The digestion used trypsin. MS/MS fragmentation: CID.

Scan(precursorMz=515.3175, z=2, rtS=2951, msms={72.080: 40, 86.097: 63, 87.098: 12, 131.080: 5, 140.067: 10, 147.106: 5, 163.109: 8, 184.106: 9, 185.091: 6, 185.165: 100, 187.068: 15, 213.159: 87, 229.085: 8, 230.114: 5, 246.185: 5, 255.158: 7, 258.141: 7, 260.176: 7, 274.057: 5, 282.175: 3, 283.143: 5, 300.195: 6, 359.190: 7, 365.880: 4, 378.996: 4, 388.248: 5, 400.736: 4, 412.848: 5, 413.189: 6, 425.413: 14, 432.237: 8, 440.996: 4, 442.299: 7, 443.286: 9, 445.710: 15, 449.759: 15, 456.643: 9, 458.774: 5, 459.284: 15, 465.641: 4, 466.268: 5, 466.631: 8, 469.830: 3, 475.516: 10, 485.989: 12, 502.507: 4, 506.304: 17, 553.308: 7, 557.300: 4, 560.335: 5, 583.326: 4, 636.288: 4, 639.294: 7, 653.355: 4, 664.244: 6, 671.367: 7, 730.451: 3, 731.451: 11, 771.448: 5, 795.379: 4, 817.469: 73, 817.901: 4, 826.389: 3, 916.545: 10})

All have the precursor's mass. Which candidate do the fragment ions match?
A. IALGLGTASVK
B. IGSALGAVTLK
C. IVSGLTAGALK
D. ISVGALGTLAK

The answer is C. Matched b and y ions by option: 3 for A, 3 for B, 9 for C and 4 for D.

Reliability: near certain, 99%
Fragment ions:
m/z 185.17: a2
m/z 213.16: b2
m/z 817.47: y9
m/z 86.10: Imm-L/I
m/z 72.08: Imm-V
m/z 506.30: precursor-H2O^2
m/z 459.28: y5
m/z 916.55: y10
m/z 258.14: internal-SGL
m/z 359.19: internal-SGLT
m/z 300.20: b3
m/z 458.77: y10^2
m/z 560.34: y6
m/z 230.11: internal-TAG
m/z 388.25: y4
m/z 400.74: y9-NH3^2
m/z 282.18: b3-H2O
m/z 730.45: y8